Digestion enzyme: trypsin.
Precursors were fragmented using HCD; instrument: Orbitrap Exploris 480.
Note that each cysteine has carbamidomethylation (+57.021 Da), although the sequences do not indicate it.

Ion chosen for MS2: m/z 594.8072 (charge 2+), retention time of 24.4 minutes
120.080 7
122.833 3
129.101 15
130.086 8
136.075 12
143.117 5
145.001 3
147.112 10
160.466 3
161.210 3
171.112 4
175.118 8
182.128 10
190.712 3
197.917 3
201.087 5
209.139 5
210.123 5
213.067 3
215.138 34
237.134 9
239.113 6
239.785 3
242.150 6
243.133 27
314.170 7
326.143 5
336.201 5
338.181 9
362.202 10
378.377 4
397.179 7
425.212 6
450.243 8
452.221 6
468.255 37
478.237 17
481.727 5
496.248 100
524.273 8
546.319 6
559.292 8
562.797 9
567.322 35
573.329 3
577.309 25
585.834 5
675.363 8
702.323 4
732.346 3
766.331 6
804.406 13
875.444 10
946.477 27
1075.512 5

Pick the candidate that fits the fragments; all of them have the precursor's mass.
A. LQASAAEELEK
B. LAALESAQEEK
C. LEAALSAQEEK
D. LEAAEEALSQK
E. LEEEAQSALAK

Option D: LEAAEEALSQK.

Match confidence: 0.99
Peak labels: 147.112: y1 +K | 362.202: y3 +SQ | 546.319: y5 +AL | 675.363: y6 +E | 338.181: y6^2 | 804.406: y7 +E | 875.444: y8 +A | 946.477: y9 +A | 1075.512: y10 +E | 243.133: b2 +LE | 314.170: b3 +A | 129.101: y1-H2O | 130.086: y1-NH3 | 215.138: a2 | 201.087: internal EA